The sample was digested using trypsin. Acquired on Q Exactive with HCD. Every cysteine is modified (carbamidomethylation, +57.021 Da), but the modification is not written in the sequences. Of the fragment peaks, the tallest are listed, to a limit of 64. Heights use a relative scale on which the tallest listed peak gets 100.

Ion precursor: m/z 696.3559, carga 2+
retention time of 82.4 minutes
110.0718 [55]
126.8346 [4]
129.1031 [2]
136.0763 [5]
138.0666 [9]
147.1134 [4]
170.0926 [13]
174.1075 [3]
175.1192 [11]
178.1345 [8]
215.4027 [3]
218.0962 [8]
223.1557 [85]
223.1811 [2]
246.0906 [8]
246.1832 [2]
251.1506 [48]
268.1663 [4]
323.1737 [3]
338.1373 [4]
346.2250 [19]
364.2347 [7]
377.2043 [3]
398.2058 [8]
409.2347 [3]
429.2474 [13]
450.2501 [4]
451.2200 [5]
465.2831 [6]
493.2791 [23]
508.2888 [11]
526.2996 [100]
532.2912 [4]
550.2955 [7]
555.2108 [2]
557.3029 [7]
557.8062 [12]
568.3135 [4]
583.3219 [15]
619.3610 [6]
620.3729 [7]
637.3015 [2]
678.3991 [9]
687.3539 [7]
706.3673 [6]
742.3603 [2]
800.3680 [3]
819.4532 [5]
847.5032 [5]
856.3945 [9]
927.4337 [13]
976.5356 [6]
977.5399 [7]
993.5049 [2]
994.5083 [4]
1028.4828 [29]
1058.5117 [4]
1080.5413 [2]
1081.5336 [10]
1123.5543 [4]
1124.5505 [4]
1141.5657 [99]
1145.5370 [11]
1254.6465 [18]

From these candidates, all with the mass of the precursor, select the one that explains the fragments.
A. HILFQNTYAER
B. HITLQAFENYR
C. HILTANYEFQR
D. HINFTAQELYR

The answer is C, HILTANYEFQR. Matching b and y ions: 7 for A, 6 for B, 11 for C and 4 for D.

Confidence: 99%
Peak annotations:
  1141.5657 y9
  223.1557 a2
  110.0718 imm H
  251.1506 b2
  1028.4828 y8
  346.2250 b3-H2O
  1254.6465 y10
  927.4337 y7
  175.1192 y1
  856.3945 y6
  364.2347 b3
  687.3539 precursor-H2O^2+
  465.2831 b4
  136.0763 imm Y
  450.2501 y3
  1124.5505 y9-H2O isotope
  1123.5543 y9-H2O
  742.3603 y5